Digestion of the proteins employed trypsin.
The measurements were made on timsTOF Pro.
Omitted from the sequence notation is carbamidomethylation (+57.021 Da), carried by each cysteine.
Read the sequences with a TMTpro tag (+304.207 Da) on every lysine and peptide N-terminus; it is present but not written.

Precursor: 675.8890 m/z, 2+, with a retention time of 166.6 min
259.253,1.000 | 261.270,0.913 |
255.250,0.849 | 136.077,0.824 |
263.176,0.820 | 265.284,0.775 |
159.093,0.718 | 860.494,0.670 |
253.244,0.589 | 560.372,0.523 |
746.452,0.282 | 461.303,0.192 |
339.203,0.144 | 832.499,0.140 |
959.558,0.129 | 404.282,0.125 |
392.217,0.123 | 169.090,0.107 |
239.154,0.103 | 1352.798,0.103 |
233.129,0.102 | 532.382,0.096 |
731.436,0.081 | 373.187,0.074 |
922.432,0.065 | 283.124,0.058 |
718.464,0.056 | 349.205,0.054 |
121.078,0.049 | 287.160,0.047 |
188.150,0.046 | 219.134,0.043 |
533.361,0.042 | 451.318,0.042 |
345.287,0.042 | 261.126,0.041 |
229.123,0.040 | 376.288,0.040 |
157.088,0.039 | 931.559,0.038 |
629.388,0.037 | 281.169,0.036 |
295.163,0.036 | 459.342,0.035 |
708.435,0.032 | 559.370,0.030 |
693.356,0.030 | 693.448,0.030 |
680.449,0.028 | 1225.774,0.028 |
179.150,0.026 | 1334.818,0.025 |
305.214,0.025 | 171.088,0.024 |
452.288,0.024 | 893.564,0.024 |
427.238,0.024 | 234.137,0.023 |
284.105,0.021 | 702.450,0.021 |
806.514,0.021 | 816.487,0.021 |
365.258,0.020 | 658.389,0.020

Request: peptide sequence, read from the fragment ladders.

Precursor at m/z 675.8890 and 2+, hence neutral mass 1349.763 Da.

b series (read from the N-terminus; start 1.007, a proton):
b1 404.282: +403.275 = V with the terminal +304.21
b2 461.303: +57.021 = G
b3 560.372: +99.069 = V
b4 746.452: +186.080 = W
b5 860.494: +114.042 = N
b6 959.558: +99.064 = V
Step from the last b ion to MH+ less water: 373.20 = a gap that this step does not resolve

These singly charged ions give only part of the sequence: VGVWNV<373.20>.

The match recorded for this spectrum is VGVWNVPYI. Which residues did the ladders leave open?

373.20 = PYI (calculated 373.200)
Whole peptide: calculated 1349.767 Da, measured 1349.763.

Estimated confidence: 0.99
Ions assigned: Y immonium (136.08), W immonium (159.09), b(5) (860.49), b(3) (560.37), b(4) (746.45), b(2) (461.30), a(5) (832.50), b(6) (959.56), b(1) (404.28), y(3) (392.22), a(3) (532.38), a(1) (376.29), y(2) (295.16), tag ion (305.21)